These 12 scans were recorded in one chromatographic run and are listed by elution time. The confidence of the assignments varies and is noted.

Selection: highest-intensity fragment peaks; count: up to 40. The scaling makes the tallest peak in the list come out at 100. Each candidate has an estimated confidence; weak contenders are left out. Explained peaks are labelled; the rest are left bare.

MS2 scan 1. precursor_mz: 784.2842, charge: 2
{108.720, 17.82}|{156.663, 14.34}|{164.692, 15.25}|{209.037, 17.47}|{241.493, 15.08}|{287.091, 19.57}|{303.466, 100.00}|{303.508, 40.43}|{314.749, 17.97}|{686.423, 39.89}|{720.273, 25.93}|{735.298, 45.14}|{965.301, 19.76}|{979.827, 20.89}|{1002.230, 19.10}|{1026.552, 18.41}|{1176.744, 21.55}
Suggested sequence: no reliable match

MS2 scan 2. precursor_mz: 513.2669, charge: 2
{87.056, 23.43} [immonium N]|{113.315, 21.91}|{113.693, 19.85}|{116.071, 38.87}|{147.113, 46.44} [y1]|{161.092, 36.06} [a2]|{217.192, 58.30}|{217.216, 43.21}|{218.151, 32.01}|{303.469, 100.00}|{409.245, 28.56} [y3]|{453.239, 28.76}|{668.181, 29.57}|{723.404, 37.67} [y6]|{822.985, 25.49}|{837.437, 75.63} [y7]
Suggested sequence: STNTNVYVK (90%)

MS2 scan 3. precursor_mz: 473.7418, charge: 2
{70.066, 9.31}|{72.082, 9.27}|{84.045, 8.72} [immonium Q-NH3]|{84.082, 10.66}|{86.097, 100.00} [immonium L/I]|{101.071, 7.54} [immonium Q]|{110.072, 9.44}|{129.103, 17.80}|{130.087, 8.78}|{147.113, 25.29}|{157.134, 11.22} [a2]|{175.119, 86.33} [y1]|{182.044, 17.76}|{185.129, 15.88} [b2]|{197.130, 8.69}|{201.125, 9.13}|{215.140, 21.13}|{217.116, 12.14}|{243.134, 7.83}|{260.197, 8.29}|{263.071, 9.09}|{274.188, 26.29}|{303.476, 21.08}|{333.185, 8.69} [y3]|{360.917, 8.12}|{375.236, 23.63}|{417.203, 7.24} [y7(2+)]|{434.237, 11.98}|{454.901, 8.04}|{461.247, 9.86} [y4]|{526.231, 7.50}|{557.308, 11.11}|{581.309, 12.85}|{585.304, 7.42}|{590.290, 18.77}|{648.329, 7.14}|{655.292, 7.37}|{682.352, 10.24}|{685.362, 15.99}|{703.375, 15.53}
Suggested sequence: LADWQTGR (70%)

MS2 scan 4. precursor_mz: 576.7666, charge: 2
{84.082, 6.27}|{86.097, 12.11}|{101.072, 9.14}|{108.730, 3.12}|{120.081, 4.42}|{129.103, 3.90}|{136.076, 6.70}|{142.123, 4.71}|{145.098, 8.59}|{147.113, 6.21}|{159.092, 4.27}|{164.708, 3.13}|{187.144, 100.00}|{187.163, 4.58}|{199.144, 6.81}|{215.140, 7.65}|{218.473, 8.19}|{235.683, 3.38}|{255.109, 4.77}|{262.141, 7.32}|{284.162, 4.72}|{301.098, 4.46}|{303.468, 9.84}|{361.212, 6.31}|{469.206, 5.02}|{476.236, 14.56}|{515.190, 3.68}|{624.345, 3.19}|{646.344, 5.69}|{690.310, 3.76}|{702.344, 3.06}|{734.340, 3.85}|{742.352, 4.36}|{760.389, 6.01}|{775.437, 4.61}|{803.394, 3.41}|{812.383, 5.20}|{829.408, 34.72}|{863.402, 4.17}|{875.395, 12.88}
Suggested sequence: no reliable match

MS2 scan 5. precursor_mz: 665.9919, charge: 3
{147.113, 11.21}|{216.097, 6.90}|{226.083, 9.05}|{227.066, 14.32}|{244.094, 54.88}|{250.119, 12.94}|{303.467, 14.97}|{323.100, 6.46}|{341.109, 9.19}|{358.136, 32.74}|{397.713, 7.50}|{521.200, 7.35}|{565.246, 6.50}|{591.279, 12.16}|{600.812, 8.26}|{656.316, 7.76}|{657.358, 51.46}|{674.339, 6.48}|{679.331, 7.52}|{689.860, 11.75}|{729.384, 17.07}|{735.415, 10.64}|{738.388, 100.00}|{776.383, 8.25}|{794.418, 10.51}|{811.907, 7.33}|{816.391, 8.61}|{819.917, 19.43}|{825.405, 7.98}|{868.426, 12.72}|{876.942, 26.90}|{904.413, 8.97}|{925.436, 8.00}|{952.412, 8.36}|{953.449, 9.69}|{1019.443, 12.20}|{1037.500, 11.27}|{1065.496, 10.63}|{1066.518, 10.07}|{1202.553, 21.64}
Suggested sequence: none found

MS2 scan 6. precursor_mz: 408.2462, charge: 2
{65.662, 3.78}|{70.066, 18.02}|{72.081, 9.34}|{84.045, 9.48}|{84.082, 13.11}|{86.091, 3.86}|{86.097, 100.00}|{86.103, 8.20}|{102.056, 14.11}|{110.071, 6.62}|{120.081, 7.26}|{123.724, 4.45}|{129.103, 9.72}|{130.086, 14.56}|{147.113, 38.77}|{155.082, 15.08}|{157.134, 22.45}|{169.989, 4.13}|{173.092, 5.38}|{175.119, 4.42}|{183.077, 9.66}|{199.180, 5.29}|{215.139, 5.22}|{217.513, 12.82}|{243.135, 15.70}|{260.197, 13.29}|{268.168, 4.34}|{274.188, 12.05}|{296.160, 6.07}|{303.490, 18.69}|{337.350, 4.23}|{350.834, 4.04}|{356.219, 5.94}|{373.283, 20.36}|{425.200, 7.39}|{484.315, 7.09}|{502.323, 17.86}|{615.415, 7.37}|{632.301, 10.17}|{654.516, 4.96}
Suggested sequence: no reliable match

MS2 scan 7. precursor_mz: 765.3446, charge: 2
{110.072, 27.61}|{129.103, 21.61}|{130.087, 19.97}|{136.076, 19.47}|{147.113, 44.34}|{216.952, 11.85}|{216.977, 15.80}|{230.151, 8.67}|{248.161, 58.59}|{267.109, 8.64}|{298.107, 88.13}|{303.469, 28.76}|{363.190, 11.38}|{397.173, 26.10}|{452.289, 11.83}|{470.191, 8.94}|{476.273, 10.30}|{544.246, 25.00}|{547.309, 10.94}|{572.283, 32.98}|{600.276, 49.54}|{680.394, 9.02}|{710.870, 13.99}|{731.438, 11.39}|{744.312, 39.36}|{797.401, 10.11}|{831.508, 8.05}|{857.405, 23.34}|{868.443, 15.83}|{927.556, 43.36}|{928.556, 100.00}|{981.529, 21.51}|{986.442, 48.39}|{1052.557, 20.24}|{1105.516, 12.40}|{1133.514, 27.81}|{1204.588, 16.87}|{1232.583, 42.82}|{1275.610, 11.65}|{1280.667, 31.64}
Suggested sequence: unidentified

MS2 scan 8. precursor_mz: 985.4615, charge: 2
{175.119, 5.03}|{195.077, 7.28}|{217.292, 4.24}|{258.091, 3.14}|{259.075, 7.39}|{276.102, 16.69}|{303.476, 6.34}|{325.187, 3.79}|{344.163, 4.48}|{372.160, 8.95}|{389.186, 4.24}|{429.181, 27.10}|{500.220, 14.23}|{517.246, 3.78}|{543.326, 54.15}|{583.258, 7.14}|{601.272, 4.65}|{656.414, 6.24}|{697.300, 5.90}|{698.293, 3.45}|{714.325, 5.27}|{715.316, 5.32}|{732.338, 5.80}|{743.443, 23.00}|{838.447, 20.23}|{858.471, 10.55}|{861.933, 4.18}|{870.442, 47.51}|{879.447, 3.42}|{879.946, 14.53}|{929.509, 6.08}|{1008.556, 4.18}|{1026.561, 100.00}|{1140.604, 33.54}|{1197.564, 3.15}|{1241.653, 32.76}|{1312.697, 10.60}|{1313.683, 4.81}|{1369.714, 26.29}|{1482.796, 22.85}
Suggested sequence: no confident match

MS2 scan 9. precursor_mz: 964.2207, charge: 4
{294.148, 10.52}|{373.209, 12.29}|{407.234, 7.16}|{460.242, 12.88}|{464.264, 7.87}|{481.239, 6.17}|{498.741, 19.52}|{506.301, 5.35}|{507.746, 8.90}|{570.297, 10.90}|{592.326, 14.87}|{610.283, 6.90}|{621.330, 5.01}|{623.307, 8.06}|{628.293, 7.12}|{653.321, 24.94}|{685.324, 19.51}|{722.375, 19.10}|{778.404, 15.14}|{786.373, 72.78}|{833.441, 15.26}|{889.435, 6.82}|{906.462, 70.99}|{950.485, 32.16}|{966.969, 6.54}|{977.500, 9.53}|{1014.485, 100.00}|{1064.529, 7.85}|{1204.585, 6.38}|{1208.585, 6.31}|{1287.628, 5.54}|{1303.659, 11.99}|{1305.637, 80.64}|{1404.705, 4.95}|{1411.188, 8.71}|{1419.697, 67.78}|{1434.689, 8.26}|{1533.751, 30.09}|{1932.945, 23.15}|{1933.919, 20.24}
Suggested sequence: unidentified

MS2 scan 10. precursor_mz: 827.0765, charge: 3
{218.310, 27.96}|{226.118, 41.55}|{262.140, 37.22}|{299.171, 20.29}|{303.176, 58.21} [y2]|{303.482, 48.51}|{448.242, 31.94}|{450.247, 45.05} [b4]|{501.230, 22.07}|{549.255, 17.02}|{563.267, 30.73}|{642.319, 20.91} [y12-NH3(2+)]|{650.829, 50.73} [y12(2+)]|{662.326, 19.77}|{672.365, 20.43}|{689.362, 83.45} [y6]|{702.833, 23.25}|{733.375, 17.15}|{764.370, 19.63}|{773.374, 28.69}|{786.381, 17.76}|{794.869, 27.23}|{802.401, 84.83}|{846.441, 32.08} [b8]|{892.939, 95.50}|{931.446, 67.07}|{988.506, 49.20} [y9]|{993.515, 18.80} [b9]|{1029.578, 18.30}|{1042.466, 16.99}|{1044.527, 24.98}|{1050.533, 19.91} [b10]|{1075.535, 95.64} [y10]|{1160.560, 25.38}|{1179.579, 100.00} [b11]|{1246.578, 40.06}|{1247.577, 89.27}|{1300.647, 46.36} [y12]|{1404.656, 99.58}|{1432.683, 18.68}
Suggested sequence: LAHQPLGEFGEPQSGEISAIDQR (90%)

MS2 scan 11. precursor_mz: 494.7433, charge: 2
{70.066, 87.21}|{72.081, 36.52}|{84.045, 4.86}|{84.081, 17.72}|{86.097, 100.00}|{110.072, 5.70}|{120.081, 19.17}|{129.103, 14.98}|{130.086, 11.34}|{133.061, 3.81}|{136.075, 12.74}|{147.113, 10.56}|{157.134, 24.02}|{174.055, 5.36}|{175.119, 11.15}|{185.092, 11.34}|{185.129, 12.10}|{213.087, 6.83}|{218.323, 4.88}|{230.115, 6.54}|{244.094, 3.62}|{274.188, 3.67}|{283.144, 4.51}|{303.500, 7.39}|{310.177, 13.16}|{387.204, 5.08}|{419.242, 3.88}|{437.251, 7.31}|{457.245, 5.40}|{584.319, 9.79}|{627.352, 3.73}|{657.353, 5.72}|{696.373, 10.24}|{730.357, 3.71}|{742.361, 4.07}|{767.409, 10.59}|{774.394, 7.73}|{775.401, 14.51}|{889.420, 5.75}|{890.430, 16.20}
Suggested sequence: no reliable match

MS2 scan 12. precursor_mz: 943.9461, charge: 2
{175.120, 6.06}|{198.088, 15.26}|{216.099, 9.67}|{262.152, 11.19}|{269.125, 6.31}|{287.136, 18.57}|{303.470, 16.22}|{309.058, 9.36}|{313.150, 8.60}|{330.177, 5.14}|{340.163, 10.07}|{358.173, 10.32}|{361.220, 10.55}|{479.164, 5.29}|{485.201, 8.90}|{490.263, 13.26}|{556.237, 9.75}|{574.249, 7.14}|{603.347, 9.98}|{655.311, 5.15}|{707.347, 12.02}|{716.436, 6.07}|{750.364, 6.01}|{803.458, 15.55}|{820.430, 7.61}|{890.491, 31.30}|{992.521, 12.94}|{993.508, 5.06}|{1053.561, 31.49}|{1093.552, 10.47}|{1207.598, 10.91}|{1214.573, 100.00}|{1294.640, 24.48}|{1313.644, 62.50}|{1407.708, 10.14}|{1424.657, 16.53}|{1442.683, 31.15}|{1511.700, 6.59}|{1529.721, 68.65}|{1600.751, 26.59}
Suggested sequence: no reliable match

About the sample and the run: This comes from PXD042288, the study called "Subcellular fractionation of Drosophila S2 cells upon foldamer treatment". The analysed material came from Drosophila melanogaster. Experimental condition: material: cultured cells; medium: Schneider's Drosophila medium; time: 48 h. Cleavage enzyme: trypsin. The instrument was Q Exactive HF, and the fragmentation method was HCD.